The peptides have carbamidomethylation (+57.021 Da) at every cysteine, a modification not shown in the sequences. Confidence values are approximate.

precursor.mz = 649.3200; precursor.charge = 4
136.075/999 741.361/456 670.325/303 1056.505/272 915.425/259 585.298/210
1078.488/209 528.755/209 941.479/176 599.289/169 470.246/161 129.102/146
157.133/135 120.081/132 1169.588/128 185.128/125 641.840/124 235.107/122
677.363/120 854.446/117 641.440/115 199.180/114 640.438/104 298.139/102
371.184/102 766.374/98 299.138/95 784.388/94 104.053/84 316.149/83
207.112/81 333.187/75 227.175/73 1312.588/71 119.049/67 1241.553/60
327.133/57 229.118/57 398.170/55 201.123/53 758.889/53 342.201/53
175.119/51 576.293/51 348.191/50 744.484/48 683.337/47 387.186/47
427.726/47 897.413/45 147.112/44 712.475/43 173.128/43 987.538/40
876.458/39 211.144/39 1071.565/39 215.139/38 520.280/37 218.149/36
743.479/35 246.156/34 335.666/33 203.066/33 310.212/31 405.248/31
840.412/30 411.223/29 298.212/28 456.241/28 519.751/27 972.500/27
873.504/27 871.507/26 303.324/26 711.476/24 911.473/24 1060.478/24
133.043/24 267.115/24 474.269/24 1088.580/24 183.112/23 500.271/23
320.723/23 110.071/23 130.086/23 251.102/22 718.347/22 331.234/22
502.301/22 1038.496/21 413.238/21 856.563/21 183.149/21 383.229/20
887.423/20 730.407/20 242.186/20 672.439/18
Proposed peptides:
- KYIDYTMYYALLDSLAAEHSAR (confidence 99%)
Mods: none; Formula: C118H176N28O36S; Monoisotopic mass: 2593.2523 Da; Intensity explained: 80%; Bond coverage: 19 of 21; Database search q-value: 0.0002; Order taken from the database: K1-I3
Peaks accounted for:
136.075 Y immonium
741.361 y7
670.325 y6
1056.505 y10
915.425 b7
585.298 y11++
1078.488 b8
528.755 y10++
941.479 y9
599.289 y5
470.246 y4
157.133 int AL-CO
1169.588 y11
185.128 int AL
641.840 y12++
235.107 int YA
677.363 y13++
854.446 y8
199.180 int LL-CO
298.139 int LDS-H2O
371.184 y7++
766.374 b6-H2O
299.138 int YY-CO
784.388 b6
104.053 M immonium
316.149 int LDS
207.112 int YA-CO
333.187 y3
227.175 int LL
1312.588 b10
1241.553 b9
327.133 int YY
229.118 int ID
398.170 int YYA
201.123 int SL
758.889 y14++
342.201 int LLD
175.119 y1
576.293 y11-H2O++
348.191 int YAL
683.337 b5
387.186 int DSLA
427.726 y8++
897.413 b7-H2O
173.128 int SL-CO
520.280 b4
246.156 y2
335.666 y6++
203.066 int DS
405.248 b3
298.212 int ALL
519.751 y10-H2O++
1060.478 b8-H2O
183.112 int SL-H2O
110.071 H immonium
1038.496 y10-H2O
413.238 int ALLD

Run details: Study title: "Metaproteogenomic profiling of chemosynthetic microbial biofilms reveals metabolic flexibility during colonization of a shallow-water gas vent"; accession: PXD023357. Recorded for this sample: organism: microbial mat metagenome (Epsilon- and Gammaproteobacteria); material: filamentous microbial biofilm; setting: shallow-water marine gas vent, about 3 m depth; extract: total protein, Laemmli buffer and urea, in-gel trypsin digest; method: label-free nanoLC-MS/MS, C18, Q Exactive HF, data-dependent acquisition. The peptides come from proteins digested with trypsin.